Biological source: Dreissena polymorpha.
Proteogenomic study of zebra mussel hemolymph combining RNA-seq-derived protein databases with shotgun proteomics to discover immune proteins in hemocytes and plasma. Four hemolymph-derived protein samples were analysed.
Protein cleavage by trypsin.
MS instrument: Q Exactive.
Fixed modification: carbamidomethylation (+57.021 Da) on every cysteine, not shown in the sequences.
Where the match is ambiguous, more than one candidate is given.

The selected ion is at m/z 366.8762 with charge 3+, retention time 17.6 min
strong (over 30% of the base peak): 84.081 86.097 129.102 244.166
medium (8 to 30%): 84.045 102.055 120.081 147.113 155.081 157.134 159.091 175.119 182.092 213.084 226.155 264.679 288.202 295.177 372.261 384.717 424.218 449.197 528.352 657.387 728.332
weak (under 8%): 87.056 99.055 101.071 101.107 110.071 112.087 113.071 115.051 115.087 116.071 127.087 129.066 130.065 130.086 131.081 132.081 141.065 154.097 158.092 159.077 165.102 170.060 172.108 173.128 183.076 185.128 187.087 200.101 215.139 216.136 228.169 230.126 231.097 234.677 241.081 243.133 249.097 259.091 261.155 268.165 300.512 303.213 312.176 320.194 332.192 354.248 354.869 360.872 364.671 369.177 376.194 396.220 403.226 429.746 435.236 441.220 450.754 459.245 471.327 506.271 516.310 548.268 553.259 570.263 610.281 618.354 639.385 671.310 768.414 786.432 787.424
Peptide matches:
* QAIEEGVKPK	99%
PTMs: none
Backbone bonds with an ion: 8 of 9
Source protein: RRM domain-containing protein (DPMN_105258, A0A9D4H975)
Residues: 130-139
Species: Dreissena polymorpha
Observed mass: 1097.607 Da
Peaks accounted for: 84.045 = E-H2O immonium, 84.081 = K-NH3 immonium, 86.097 = L/I immonium, 101.071 = a1, 101.107 = K immonium, 102.055 = E immonium, 129.102 = y1-H2O, 130.086 = y1-NH3, 147.113 = y1, 172.108 = a2, 182.092 = b2-H2O, 183.076 = b2-NH3, 200.101 = b2, 226.155 = y2-H2O, 244.166 = y2, 264.679 = y5²⁺, 295.177 = b3-H2O, 300.512 = y8³⁺, 320.194 = y6-H2O²⁺, 354.248 = y3-H2O, 360.872 = parent-H2O³⁺, 372.261 = y3, 384.717 = y7-H2O²⁺, 424.218 = b4-H2O, 471.327 = y4, 528.352 = y5, 553.259 = b5-H2O, 610.281 = b6-H2O, 639.385 = y6-H2O, 657.387 = y6, 768.414 = y7-H2O, 786.432 = y7
Looks chimeric with: GGAWGTEEHR (3+, m/z 367.17): 115.051 = b2, 175.119 = y1, 312.176 = y2, 441.220 = y3, 570.263 = y4, 671.310 = y5, 728.332 = y6